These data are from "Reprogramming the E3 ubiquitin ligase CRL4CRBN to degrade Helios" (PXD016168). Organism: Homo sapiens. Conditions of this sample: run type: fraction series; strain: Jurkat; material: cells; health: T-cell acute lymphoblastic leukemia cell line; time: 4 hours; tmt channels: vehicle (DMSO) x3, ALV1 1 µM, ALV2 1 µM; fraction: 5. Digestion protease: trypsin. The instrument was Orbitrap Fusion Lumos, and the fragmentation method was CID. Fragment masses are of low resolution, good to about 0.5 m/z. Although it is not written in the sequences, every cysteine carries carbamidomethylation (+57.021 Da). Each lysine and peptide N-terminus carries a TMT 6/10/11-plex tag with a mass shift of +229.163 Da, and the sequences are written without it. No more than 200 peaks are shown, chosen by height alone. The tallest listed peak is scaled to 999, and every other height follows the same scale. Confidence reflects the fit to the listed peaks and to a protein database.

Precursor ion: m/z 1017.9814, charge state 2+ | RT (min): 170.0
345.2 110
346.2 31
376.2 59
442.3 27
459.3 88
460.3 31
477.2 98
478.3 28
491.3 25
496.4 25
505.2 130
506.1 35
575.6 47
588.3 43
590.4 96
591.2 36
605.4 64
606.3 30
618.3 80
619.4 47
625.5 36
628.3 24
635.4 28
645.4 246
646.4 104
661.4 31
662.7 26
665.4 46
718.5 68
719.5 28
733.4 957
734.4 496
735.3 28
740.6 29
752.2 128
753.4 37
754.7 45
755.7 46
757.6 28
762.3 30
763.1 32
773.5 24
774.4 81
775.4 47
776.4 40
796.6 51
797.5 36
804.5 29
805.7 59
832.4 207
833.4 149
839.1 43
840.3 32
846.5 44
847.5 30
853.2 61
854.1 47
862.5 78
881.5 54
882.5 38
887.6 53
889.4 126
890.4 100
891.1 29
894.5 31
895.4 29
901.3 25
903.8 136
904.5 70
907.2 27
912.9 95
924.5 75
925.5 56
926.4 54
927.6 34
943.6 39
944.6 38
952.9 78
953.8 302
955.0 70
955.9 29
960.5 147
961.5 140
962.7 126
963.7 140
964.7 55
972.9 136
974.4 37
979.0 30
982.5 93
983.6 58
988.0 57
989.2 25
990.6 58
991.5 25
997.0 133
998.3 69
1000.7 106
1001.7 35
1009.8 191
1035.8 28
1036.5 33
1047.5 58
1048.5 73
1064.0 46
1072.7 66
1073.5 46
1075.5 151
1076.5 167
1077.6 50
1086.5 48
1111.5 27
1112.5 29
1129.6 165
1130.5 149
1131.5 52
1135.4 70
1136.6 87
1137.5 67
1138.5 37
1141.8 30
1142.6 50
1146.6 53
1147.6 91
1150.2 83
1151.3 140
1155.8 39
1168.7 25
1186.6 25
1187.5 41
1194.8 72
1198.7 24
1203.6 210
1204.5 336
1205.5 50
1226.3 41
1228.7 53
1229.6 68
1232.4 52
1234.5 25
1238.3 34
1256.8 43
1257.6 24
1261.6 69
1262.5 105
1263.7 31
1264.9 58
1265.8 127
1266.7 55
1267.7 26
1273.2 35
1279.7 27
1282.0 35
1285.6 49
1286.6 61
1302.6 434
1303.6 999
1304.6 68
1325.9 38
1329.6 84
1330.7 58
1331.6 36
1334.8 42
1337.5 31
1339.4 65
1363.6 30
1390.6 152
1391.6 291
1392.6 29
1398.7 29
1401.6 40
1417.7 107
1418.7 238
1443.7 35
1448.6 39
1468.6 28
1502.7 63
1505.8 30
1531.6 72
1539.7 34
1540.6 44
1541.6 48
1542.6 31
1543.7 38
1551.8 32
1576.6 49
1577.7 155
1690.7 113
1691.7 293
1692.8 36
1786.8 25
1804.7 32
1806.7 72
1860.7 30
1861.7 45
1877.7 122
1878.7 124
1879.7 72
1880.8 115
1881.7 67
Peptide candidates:
* DCIDVGWWEGELNGR (0.99)
Modifications: only the fixed ones; Calculated monoisotopic mass: 2033.9468 Da; Error: +0.7 ppm; Bonds covered: 12 of 14; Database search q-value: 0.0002; Organism: Homo sapiens; Observed mass: 2033.948 Da
Peaks accounted for: 345.2 = b1+ | 346.2 = y3+ | 459.3 = y4+ | 460.3 = y4+ isotope | 477.2 = a2+ | 505.2 = b2+ | 506.1 = b2+ isotope | 588.3 = y5+ | 590.4 = a3+ | 618.3 = b3+ | 628.3 = y6-NH3+ | 645.4 = y6+ | 646.4 = y6+ isotope | 733.4 = b4+ | 734.4 = b4+ isotope | 774.4 = y7+ | 775.4 = y7+ isotope | 804.5 = a5+ | 832.4 = b5+ | 889.4 = b6+ | 960.5 = y8+ | 1075.5 = b7+ | 1129.6 = y9-NH3+ | 1130.5 = y9-NH3+ isotope | 1146.6 = y9+ | 1186.6 = y10-NH3+ | 1203.6 = y10+ | 1261.6 = b8+ | 1302.6 = y11+ | 1390.6 = b9+ | 1417.7 = y12+ | 1576.6 = b11+ | 1690.7 = y14+ | 1786.8 = b13-NH3+